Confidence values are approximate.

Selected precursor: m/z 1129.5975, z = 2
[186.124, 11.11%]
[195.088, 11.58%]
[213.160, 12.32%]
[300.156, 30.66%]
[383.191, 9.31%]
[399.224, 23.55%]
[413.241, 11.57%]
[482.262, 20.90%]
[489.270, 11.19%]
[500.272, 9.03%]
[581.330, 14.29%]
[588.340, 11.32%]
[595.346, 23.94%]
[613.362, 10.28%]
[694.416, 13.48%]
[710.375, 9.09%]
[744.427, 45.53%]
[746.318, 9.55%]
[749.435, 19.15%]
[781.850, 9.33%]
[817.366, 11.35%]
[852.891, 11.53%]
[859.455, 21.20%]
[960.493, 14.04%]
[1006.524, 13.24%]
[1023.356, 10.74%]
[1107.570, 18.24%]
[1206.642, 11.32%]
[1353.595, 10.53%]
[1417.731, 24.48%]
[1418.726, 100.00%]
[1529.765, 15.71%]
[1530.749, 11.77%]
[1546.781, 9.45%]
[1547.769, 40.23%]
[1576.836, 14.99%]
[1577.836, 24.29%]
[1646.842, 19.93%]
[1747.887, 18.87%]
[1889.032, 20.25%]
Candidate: VLGELTVEPDVTFNGVVDQVK
P(correct): 85%
Not ruled out: none of these (confidence 15%)
PTMs: none | Precursor error: -1.7 ppm | Matched intensity: 33% | Cleavages seen: 8 of 20 | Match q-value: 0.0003 | Protein: Asn/thr-rich large protein family protein (Esi_0024_0055, D8LJ44) | Position in protein: 80-100 | Taxon: Ectocarpus siliculosus | Observed mass: 2257.180 Da
Peak annotations: b(2) (213.160), int LGE (300.156), b(4) (399.224), int LGEL (413.241), y(4) (489.270), y(5) (588.340), b(6)-H2O (595.346), b(6) (613.362), b(7)-H2O (694.416), y(7) (744.427), y(13) (1417.731), y(14)-NH3 (1529.765), y(14) (1546.781)

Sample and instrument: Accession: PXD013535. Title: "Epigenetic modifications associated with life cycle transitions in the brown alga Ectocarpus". Sample source (organism): Ectocarpus siliculosus. Sample details: strain: Ec32; material: histones from isolated nuclei; extract: acid-extracted histones, SDS-PAGE gel band, protease digest. The protease used was trypsin. MS2 spectra: HCD, acquired on Q Exactive HF-X.